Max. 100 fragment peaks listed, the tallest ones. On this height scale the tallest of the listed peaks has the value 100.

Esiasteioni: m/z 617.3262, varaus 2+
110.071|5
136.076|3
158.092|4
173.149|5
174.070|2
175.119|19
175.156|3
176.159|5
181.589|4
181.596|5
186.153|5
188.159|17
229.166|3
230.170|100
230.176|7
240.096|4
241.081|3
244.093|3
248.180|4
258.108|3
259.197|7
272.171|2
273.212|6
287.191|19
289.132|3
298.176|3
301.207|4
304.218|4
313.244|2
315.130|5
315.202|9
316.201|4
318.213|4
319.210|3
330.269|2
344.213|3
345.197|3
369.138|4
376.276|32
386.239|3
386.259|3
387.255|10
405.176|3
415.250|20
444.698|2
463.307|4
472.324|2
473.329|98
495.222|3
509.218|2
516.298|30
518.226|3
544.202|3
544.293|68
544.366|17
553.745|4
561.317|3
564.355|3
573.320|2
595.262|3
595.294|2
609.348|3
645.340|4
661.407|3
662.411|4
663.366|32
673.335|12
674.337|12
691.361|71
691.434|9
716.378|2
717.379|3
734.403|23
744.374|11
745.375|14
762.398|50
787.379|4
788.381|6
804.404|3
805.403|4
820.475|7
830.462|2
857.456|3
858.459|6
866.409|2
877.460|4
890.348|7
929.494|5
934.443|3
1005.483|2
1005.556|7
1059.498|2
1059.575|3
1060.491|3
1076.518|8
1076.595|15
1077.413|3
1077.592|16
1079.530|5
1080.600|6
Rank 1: [+229.1629]-AENEALAMR
Certainty: near certain
Next best: none
Modifications: a TMT 6/10/11-plex tag on the N-terminus
Chemical formula: C48[13C]4H89N14[15N]O17S
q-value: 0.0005
Stretches of unproven order: A7-M8
Peak labels: y1 175.119; y5 561.317; y7 804.404; b1 301.207; b3 544.293; b4 673.335; b5 744.374; b6 857.456; y1-NH3 158.092; y2-NH3 289.132; y7-NH3 787.379; a1 273.212; a3 516.298; a4 645.340; a5 716.378; cleaved tag 230.170
Probably co-isolated: [+229.1629]-GQEFAPK[+229.1629] (2+), giving y1 376.276; b2 415.250; y2 473.329; y3 544.366; b4 691.361; y4 691.434; b5 762.398; y5 820.475

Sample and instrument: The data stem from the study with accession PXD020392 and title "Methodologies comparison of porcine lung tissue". Organism of origin: Sus scrofa domesticus. Proteins were subjected to digestion with trypsin. The spectra come from Orbitrap Fusion Lumos, and fragmentation was by HCD.